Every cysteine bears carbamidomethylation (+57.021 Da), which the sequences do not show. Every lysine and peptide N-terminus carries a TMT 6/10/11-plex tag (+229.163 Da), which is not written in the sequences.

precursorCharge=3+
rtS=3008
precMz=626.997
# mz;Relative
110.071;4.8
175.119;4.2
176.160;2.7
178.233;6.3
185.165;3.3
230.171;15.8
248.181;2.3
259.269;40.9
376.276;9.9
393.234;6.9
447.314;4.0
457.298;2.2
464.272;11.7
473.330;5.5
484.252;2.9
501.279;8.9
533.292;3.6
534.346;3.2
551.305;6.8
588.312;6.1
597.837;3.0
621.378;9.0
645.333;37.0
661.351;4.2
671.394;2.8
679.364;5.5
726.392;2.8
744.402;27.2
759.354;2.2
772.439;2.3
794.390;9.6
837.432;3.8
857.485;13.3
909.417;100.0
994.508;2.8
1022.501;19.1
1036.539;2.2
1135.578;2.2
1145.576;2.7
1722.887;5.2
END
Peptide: YASQDDIIVGSPTAGR
Match confidence: confident, 99%
Modified residues: only the fixed ones; Formula: C78[13C]4H132N21[15N]O28; Protein: Surfactin synthase subunit 2 (srfAB, Q04747); Position in protein: 1302-1317; Taxon: Bacillus subtilis; Precursor neutral mass: 1877.969 Da; Residues the ladder does not order: P12-G15
Annotated peaks:
- 175.12: y1
- 230.17: intact tag
- 393.23: b1
- 464.27: b2
- 484.25: y5-NH3
- 501.28: y5
- 533.29: b3-H2O
- 551.31: b3
- 588.31: y6
- 645.33: y7
- 661.35: b4-H2O
- 679.36: b4
- 726.39: y8-H2O
- 744.40: y8
- 794.39: b5
- 857.49: y9
- 909.42: b6
- 994.51: a7
- 1022.50: b7
- 1135.58: b8

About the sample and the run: Material from Bacillus subtilis PY79 was analysed. Recorded for this sample: strain: PY79; material: mature spores; extract: high pH reversed-phase peptide fraction; fraction: 2. Protease for the digest: trypsin. Measurements were performed with Orbitrap Fusion as the instrument.